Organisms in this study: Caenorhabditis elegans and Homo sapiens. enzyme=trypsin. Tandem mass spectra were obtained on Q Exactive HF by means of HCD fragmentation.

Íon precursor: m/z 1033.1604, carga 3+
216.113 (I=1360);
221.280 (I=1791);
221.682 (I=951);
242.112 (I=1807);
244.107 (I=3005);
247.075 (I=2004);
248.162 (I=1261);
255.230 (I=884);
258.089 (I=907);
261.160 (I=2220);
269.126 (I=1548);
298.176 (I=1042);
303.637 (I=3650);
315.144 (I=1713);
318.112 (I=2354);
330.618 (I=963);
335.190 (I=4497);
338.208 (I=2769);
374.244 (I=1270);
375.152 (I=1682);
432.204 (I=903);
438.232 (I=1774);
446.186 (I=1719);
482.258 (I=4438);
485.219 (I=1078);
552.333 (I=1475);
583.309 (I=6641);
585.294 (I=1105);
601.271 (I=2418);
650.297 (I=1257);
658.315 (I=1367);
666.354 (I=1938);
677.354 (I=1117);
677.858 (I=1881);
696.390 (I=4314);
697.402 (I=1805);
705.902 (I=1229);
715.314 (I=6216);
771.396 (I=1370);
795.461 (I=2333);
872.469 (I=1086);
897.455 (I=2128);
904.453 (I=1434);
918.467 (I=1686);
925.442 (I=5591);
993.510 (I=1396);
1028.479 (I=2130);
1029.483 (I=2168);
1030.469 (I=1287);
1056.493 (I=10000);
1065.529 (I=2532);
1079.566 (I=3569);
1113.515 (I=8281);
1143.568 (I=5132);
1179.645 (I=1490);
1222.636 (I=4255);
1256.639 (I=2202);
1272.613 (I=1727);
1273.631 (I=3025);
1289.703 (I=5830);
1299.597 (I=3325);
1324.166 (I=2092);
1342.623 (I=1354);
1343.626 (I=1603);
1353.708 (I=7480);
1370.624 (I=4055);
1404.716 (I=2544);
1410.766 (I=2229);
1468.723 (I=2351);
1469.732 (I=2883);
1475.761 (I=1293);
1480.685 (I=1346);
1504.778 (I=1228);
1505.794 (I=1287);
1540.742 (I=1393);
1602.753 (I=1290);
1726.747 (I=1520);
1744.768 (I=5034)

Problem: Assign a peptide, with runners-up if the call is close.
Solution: ERWENPLMGWASTADPLSNM(ox)VLTFSTK, 0.99

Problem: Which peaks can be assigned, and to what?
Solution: internal-GW-28 216.113, internal-GW 244.107, y2 248.162, b2-17 269.126, internal-PLS 298.176, internal-GWA 315.144, y3 335.190, internal-STAD 375.152, internal-MGWA 446.186, y4 482.258, y5 583.309, b4 601.271, b10^2+ 650.297, y12^2+ 677.354, y6 696.390, b5 715.314, y7 795.461, a7 897.455, b7 925.442, b8 1056.493, y10-64 1079.566, b9 1113.515, y10 1143.568, y11 1256.639, y12-64 1289.703, b10 1299.597, a11 1342.623, a11 iso1 1343.626, y12 1353.708, b11 1370.624, y13 1468.723, y13 iso1 1469.732, y14-64 1475.761, b15-18 1726.747, b15 1744.768

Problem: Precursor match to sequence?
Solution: The calculated m/z is 1033.1634, so the error is -2.9 ppm.